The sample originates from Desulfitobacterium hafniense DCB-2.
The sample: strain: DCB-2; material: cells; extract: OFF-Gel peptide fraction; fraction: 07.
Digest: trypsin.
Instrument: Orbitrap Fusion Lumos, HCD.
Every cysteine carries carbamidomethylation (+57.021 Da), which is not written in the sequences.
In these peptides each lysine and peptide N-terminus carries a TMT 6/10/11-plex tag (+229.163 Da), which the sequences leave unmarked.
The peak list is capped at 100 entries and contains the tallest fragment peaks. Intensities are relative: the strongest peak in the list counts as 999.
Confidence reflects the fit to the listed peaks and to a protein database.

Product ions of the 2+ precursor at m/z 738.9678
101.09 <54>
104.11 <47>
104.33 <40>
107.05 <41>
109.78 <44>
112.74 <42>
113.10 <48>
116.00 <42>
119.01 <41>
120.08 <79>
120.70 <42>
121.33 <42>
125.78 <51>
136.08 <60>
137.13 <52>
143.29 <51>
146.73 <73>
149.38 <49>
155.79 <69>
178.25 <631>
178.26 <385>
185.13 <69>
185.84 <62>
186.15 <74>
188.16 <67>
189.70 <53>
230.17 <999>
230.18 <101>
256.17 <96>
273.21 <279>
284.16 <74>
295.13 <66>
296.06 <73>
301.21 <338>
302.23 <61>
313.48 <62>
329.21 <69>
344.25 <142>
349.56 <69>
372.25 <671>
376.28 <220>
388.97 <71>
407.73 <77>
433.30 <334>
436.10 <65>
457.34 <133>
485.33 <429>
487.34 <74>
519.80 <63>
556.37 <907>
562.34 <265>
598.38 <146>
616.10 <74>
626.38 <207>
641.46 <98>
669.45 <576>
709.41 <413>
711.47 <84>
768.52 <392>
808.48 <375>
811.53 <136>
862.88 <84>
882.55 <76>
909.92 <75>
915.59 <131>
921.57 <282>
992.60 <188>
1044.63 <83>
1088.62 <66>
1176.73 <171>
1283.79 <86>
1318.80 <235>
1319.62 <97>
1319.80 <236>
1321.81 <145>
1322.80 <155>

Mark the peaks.
120.08 [imm. F] | 185.13 [AL internal] | 230.17 [tag ion] | 256.17 [ALA internal] | 273.21 [a1] | 301.21 [b1] | 344.25 [a2] | 372.25 [b2] | 376.28 [y1] | 433.30 [y2] | 457.34 [a3] | 485.33 [b3] | 556.37 [b4] | 562.34 [y3] | 641.46 [a5] | 669.45 [b5] | 709.41 [y4] | 768.52 [b6] | 808.48 [y5] | 915.59 [b7] | 921.57 [y6] | 992.60 [y7] | 1044.63 [b8] | 1176.73 [y9]

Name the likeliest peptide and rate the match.
AALAIVFEGK (confidence 99%)

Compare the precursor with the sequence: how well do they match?
Since the calculated m/z is 738.9631, the error works out to +6.3 ppm.

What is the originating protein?
Uncharacterized protein (Dhaf_2093, B8FRZ1), residues 183 to 192.